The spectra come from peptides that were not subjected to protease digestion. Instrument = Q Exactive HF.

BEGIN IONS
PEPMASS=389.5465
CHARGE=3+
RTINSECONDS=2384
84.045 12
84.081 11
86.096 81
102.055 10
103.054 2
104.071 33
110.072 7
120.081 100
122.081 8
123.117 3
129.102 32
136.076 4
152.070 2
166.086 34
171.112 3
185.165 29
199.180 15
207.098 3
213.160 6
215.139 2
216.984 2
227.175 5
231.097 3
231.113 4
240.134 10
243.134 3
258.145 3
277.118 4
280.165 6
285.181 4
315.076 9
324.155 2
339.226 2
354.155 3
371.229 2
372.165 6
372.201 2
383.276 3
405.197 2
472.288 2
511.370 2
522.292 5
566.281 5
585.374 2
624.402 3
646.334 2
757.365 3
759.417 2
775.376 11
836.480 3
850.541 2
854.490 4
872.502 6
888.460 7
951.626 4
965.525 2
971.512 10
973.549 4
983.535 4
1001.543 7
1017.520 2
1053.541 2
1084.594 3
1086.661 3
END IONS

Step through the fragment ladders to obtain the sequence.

Precursor neutral mass is 1165.618 Da (m/z 389.5465, charge state 3+).

The b series is read from the N-terminus and starts from a proton (1.007):
b2 227.175: +226.168 = a mass that would fit L/I + L/I
b3 383.276: +156.101 = R
b4 511.370: +128.094 = K
b ion 872.502: +361.132 = an open gap
b ion 1001.543: +129.041 = E
(MH+ - H2O) less the final b ion: 147.07 = F

These singly charged ions give only part of the sequence: <226.168>RK<361.132>EF.

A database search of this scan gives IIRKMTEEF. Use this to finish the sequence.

226.168: II, 226.168 by calculation
361.132: MTE, 361.131 by calculation
The whole peptide comes to 1165.617 Da, against 1165.618 measured.

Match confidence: confident, 99%
Fragment annotation: y1 +F (166.086), y8 (1053.541), b2 +II (227.175), b3 +R (383.276), b4 +K (511.370), b7 +MTE (872.502), b8 +E (1001.543), y2-H2O (277.118), b5-H2O (624.402), b7-H2O (854.490), b8-H2O (983.535), a2 (199.180), a8 (973.549), TE internal (231.097), imm(E-H2O) (84.045), imm(K-NH3) (84.081), imm(L/I) (86.096), imm(E) (102.055), imm(F) (120.081)